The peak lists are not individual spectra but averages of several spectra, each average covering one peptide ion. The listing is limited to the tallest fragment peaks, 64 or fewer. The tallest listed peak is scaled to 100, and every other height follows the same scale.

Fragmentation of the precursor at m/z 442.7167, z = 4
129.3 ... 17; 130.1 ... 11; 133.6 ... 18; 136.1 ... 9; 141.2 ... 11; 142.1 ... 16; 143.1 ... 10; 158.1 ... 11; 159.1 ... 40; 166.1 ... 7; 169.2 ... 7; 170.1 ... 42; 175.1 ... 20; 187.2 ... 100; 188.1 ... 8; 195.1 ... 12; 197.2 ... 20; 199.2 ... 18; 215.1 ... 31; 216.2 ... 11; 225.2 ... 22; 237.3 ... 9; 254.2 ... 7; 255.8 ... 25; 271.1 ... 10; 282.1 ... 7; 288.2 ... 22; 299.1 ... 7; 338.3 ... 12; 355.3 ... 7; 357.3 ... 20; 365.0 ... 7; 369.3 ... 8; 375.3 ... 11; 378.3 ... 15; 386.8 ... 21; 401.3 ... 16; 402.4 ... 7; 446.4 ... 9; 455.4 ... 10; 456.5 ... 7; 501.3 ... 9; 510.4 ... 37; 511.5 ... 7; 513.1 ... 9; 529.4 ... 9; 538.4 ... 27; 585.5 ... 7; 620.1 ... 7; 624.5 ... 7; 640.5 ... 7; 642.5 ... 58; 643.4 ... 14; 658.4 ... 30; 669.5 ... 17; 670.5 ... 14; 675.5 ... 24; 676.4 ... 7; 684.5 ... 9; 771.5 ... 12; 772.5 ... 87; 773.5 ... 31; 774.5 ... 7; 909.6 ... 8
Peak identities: [(175.1, "y1"), (375.3, "y3"), (538.4, "y4"), (675.5, "y5"), (338.3, "y5(2+)"), (772.5, "y6"), (386.8, "y6(2+)"), (909.6, "y7"), (455.4, "y7(2+)"), (620.1, "y10(2+)"), (684.5, "y11(2+)"), (215.1, "b2"), (401.3, "b3"), (357.3, "y3-18"), (197.2, "b2-18"), (187.2, "a2"), (136.1, "imm Y"), (159.1, "imm W"), (676.4, "y5 13C"), (773.5, "y6 13C")]
Rank 1: TLWEDDVHPHYVTR (very high)
PTMs: none
Molecular formula: C80H114N22O24
Backbone bonds with an ion: 9 of 13
Residues the ladder does not order: T1-L2, D5-V7, V12-T13

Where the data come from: The sample analysed here came from Zea mays. Fragmentation was done with HCD. Fragment masses are of low resolution, good to about 0.5 m/z.